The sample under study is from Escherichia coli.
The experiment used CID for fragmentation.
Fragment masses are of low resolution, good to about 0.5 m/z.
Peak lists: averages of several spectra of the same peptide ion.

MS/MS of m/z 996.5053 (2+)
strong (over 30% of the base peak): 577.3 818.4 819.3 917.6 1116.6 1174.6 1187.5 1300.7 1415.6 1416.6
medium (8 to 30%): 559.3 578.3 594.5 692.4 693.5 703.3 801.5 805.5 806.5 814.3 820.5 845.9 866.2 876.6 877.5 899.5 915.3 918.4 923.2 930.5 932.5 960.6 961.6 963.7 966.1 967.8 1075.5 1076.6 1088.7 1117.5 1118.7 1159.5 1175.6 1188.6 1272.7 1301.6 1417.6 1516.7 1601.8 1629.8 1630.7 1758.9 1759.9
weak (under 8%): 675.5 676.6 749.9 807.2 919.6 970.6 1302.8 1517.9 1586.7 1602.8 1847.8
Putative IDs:
  YRSPQADVAQALDTLESK (prob. 0.99)
Residues the ladder does not order: Y1-A6, A9-Q10, S17-K18
Marked peaks:
| m/z | ion |
|---|---|
| 559.3 | y5-H2O+ |
| 577.3 | y5+ |
| 578.3 | y5+ isotope |
| 594.5 | b11++ |
| 692.4 | y6+ |
| 693.5 | y6+ isotope |
| 703.3 | b6+ |
| 749.9 | b14-H2O++ |
| 801.5 | b7-NH3+ |
| 805.5 | y7+ |
| 806.5 | y7+ isotope |
| 818.4 | b7+ |
| 819.3 | b7+ isotope |
| 876.6 | y8+ |
| 877.5 | y8+ isotope |
| 899.5 | b8-H2O+ |
| 917.6 | b8+ |
| 918.4 | b8+ isotope |
| 970.6 | b9-H2O+ |
| 1075.5 | y10+ |
| 1076.6 | y10+ isotope |
| 1116.6 | b10+ |
| 1117.5 | b10+ isotope |
| 1174.6 | y11+ |
| 1175.6 | y11+ isotope |
| 1187.5 | b11+ |
| 1188.6 | b11+ isotope |
| 1272.7 | y12-NH3+ or a12+ |
| 1300.7 | b12+ |
| 1301.6 | b12+ isotope |
| 1415.6 | b13+ |
| 1416.6 | b13+ isotope |
| 1516.7 | b14+ |
| 1601.8 | a15+ |
| 1629.8 | b15+ |
| 1758.9 | b16+ |
| 1759.9 | b16+ isotope |